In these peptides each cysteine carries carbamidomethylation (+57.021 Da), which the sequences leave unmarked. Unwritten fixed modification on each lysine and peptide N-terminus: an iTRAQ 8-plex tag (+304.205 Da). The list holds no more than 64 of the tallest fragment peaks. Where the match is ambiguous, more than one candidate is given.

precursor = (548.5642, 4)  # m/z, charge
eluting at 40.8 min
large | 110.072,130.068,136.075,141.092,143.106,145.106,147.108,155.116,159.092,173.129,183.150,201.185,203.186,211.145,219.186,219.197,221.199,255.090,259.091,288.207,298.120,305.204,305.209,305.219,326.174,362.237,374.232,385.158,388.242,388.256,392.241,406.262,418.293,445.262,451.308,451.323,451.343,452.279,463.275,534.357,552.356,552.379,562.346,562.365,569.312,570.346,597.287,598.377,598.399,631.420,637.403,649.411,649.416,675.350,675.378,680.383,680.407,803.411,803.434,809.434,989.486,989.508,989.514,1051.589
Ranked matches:
- SAPDQWVMLPLPTK [99%]
Modified residues: only the fixed ones | Calculated mass: 2190.2332 Da | Backbone bonds with an ion: 8 of 13 | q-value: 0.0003 | Taxon: Arachis hypogaea | Observed mass: 2190.228 Da | Order taken from the database: P3-D4, V7-L11
Peaks accounted for:
  159.092 immonium W
  305.209 tag ion
  392.241 b_1
  445.262 b_2-H2O
  451.323 y_1
  463.275 b_2
  534.357 y_2-H2O
  552.356 y_2
  631.420 y_3-H2O
  649.416 y_3
  675.350 b_4
  803.411 b_5
  989.508 b_6

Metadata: The sample was prepared from Arachis hypogaea. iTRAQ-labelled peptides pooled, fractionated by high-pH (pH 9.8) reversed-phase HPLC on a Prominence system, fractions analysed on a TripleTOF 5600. Sample details: run type: fraction series; material: shell; extract: high-pH reversed-phase peptide fraction; itraq channels: mixed treatment conditions. Cleaved with trypsin. Mass spectrometer used: TripleTOF 5600.